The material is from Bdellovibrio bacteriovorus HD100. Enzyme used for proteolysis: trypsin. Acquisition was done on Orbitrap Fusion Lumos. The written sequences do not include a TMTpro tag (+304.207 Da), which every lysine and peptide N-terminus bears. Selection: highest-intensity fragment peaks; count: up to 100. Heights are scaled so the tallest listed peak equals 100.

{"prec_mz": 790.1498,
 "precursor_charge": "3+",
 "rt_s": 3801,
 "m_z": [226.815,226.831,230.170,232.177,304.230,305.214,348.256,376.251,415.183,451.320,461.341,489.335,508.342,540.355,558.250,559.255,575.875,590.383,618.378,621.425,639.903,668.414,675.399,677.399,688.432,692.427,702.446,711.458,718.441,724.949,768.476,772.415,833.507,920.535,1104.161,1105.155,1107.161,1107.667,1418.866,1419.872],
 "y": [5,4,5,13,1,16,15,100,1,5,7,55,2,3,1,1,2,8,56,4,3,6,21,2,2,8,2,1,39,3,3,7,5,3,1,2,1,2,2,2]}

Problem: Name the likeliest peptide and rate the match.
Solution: KQLTAQGLSPDGLK
Est. probability: 0.99
Close rivals: none close

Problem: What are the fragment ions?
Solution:
tag ion: 305.21
y1: 451.32
b4++: 540.36
b5++: 575.88
y3: 621.43
b6++: 639.90
b7++: 668.41
y4-H2O: 718.44
b8++: 724.95
b9++: 768.48
y5: 833.51
y6: 920.54

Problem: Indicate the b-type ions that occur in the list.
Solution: b4, b5, b6, b7, b8 and b9.

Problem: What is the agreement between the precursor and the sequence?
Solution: The error is -1.3 ppm, given a calculated m/z of 790.1509.

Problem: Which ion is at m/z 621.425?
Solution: The ion y3 accounts for m/z 621.425: the last 3 residues (GLK), charge 1+.

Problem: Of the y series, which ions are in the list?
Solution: y1, y3, y5 and y6.